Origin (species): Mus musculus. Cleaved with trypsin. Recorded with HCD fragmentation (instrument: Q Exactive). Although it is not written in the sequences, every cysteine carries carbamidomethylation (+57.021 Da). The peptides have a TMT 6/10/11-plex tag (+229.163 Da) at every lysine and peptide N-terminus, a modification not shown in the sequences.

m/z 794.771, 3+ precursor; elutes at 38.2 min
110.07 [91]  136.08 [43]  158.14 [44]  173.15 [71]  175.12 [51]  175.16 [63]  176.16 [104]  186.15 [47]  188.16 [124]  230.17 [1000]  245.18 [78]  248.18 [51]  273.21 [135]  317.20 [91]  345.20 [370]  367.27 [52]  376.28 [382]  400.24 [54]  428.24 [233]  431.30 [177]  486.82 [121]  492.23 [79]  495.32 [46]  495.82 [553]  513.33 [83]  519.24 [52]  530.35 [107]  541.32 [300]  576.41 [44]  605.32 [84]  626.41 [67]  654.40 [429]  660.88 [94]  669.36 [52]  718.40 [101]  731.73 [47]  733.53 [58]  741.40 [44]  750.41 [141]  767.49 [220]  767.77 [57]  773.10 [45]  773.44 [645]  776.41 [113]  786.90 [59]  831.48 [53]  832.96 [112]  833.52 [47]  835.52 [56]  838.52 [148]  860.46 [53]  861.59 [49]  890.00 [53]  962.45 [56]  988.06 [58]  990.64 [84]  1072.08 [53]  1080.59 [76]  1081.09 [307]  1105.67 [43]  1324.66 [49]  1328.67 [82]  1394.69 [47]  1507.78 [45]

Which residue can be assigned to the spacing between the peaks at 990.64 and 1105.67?
The gap amounts to 115.03; the matching residue is aspartate (D) at residue mass 115.03.

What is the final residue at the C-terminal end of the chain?
K, that is, lysine.

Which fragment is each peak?
230.17 [whole tag], 317.20 [a1], 345.20 [b1], 367.27 [y2++], 376.28 [y1], 428.24 [b2-CH4SO], 431.30 [y3++], 486.82 [y4-H2O++], 492.23 [b2], 495.82 [y4++], 541.32 [b3-CH4SO], 605.32 [b3], 654.40 [b4-CH4SO], 660.88 [y7++], 718.40 [b4], 733.53 [y2], 767.49 [b5-CH4SO], 773.44 [p-CH4SO+++], 776.41 [y9++], 831.48 [b5], 832.96 [y10++], 838.52 [b6-CH4SO], 861.59 [y3], 990.64 [y4], 1105.67 [y5], 1328.67 [b10-CH4SO]

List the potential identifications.
DM(+15.99)LLLACSQDEQKK (prob. 0.99)

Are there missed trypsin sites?
Number missed: 1, directly after K13.

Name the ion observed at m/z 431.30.
What appears at m/z 431.30 is y3++, namely the last 3 residues (QKK), charge 2+.

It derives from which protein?
Rho-associated protein kinase 1 (Rock1, P70335), residues 1294 to 1307.

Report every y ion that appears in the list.
y1, y2, y3, y4, y5, y7, y9 and y10.